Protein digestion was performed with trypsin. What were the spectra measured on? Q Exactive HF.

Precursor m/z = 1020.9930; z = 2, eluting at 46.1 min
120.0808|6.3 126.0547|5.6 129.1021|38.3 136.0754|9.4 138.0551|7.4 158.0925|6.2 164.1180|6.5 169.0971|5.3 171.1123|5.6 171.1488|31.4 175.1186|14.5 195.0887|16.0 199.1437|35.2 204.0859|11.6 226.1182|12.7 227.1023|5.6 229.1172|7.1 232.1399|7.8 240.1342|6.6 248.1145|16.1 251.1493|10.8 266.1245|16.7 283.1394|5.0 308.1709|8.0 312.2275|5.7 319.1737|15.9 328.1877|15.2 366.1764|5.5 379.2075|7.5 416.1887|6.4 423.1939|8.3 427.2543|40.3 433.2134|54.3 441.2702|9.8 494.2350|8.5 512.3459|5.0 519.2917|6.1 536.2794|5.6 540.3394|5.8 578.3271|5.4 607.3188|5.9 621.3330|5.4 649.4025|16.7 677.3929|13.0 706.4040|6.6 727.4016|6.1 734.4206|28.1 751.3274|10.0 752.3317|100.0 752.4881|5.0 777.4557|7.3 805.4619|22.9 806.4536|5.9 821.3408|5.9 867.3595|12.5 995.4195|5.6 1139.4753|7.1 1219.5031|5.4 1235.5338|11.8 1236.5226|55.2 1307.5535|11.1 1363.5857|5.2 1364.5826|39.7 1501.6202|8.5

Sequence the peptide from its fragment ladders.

The precursor, m/z 1020.9930 with charge state 2+, has neutral mass 2039.971 Da.

The y-ion series, read from the C-terminus, with a start of 19.018 (water plus a proton):
y1 175.1186: +156.1008 = R
y2 232.1399: +57.0213 = G
y3 319.1737: +87.0338 = S
y4 433.2134: +114.0397 = N
y 752.3317: +319.1183 = residues left unassigned
y 867.3595: +115.0278 = a mass that would fit D
y 995.4195: +128.0600 = Q
y 1139.4753: +144.0558 = possibly G + S
y 1236.5226: +97.0473 = P
y 1307.5535: +71.0309 = A
y 1364.5826: +57.0291 = G
Whole peptide (MH+) minus the last y ion: 676.40 = residues left unassigned

b-ion series, N-terminus onward, starting at 1.007 (a proton):
b2 199.1437: +198.1364 = a mass that would fit V + V
b3 312.2275: +113.0838 = L/I
b4 427.2543: +115.0268 = D
b5 540.3394: +113.0851 = L/I
b6 677.3929: +137.0535 = H
b7 734.4206: +57.0277 = G
b8 805.4619: +71.0413 = A

Result: <198.1364>LDLHGAP<144.0558>Q<115.0278><319.1183>NSGR, incomplete where a mass is shown. Read L as L or I.

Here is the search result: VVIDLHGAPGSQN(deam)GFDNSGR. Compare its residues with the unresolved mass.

VV accounts for the 198.1364 gap (calc. 198.137).
GS accounts for the 144.0558 gap (calc. 144.053).
N(deam) accounts for the 115.0278 gap (calc. 115.027).
GFD accounts for the 319.1183 gap (calc. 319.117).
The whole peptide comes to 2039.966 Da, against 2039.971 measured.

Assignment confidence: 0.99
Peak assignments:
imm F: 120.0808
y1-NH3: 158.0925
internal AP: 169.0971
a2: 171.1488
y1: 175.1186
internal HG: 195.0887
b2: 199.1437
internal GAP: 226.1182
internal ID: 229.1172
y2: 232.1399
internal LH: 251.1493
internal HGA: 266.1245
internal GAPG: 283.1394
internal LHG: 308.1709
b3: 312.2275
y3: 319.1737
internal VID: 328.1877
internal DLH: 366.1764
internal LHGA: 379.2075
y4-NH3: 416.1887
b4: 427.2543
y4: 433.2134
internal VIDL: 441.2702
a5: 512.3459
b5: 540.3394
a6: 649.4025
b6: 677.3929
b7: 734.4206
y15++: 751.3274
y7: 752.3317
a8: 777.4557
b8: 805.4619
y8: 867.3595
y9: 995.4195
y11: 1139.4753
y12-NH3: 1219.5031
y12: 1236.5226
y13: 1307.5535
y14: 1364.5826